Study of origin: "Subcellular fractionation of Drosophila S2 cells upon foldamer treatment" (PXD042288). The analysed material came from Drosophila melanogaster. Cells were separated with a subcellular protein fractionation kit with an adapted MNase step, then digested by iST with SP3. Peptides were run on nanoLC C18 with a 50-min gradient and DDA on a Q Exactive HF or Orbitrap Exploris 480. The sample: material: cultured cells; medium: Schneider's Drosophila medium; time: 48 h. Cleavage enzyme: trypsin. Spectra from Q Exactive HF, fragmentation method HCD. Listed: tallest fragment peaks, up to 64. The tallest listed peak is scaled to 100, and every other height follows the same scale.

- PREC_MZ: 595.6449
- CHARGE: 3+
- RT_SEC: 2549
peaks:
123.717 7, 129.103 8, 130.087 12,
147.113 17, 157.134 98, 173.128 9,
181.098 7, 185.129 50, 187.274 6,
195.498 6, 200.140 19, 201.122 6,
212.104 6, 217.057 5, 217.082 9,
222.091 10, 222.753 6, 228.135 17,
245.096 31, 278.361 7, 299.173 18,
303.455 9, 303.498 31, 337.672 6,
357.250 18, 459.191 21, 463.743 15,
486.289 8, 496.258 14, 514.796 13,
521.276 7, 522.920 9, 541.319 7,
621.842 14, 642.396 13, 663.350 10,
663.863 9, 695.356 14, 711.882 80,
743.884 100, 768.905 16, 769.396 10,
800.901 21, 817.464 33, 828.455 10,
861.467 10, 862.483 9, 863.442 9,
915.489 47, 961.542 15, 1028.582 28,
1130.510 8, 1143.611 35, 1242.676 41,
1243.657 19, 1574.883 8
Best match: ALNPM(+15.99)VDISADREPLK (high)
PTMs: oxidation on M5 | Theoretical neutral mass: 1783.9138 Da | Error: -0.5 ppm | Intensity explained: 73%
Fragment ions:
| m/z | ion |
|---|---|
| 147.11 | y1 |
| 357.25 | y3 |
| 486.29 | y4 |
| 642.40 | y5 |
| 828.46 | y7 |
| 915.49 | y8 |
| 1028.58 | y9 |
| 514.80 | y9^2+ |
| 1143.61 | y10 |
| 1242.68 | y11 |
| 621.84 | y11^2+ |
| 695.36 | y12^2+ |
| 743.88 | y13^2+ |
| 496.26 | y13^3+ |
| 800.90 | y14^2+ |
| 185.13 | b2 |
| 299.17 | b3 |
| 129.10 | y1-H2O |
| 130.09 | y1-NH3 |
| 711.88 | y13-CH4SO^2+ |
| 768.91 | y14-CH4SO^2+ |
| 157.13 | a2 |
| 173.13 | internal IS-CO |
| 200.14 | internal LN-CO |
| 201.12 | internal IS |
| 212.10 | internal NP |
| 228.14 | internal LN |
| 245.10 | internal PM(+15.99) |
| 459.19 | internal PM(+15.99)VD |